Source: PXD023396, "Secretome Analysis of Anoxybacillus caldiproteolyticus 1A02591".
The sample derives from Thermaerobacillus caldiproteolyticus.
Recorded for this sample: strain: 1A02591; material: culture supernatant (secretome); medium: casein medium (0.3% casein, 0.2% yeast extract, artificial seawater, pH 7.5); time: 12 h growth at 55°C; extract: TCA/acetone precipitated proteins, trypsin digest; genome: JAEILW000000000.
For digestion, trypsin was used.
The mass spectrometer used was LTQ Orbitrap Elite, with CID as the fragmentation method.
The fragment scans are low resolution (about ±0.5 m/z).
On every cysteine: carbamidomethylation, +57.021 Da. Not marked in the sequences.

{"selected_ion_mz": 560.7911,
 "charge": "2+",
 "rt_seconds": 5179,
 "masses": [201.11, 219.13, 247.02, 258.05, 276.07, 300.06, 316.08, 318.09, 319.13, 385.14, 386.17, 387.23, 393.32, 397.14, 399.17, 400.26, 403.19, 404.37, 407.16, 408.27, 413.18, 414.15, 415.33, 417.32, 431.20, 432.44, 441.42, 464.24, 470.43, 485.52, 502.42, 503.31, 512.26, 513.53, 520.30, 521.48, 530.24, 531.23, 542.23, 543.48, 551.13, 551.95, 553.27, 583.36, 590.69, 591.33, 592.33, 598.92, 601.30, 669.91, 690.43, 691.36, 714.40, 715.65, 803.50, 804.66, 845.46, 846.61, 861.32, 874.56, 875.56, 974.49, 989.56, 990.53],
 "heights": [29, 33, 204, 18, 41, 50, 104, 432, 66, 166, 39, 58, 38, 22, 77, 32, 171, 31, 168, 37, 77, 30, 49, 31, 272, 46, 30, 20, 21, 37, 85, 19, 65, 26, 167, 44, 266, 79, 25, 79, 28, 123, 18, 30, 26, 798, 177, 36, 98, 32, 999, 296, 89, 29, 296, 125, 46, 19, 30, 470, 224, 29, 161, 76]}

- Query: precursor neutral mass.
  Subtract 1.00728 from the m/z and multiply the result by 2: 1119.568 Da.

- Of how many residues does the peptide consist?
  Number of residues: 10.

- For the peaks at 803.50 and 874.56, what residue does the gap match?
  A gap of 71.06 fits alanine (A), residue mass 71.04.

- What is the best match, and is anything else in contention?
  MDALVALMEK (confidence 99%)

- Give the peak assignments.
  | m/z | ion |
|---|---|
| 219.13 | a2 |
| 247.02 | b2 |
| 276.07 | y2 |
| 300.06 | b3-H2O |
| 318.09 | b3 |
| 403.19 | a4 |
| 407.16 | y3 |
| 408.27 | y3+i |
| 413.18 | b4-H2O |
| 431.20 | b4 |
| 512.26 | b5-H2O |
| 520.30 | y4 |
| 521.48 | y4+i |
| 530.24 | b5 |
| 531.23 | b5+i |
| 551.95 | precursor-H2O^2 |
| 583.36 | b6-H2O |
| 591.33 | y5 |
| 592.33 | y5+i |
| 601.30 | b6 |
| 690.43 | y6 |
| 691.36 | y6+i |
| 714.40 | b7 |
| 803.50 | y7 |
| 804.66 | y7+i |
| 845.46 | b8 |
| 846.61 | b8+i |
| 874.56 | y8 |
| 875.56 | y8+i |
| 974.49 | b9 |
| 989.56 | y9 |
| 990.53 | y9+i |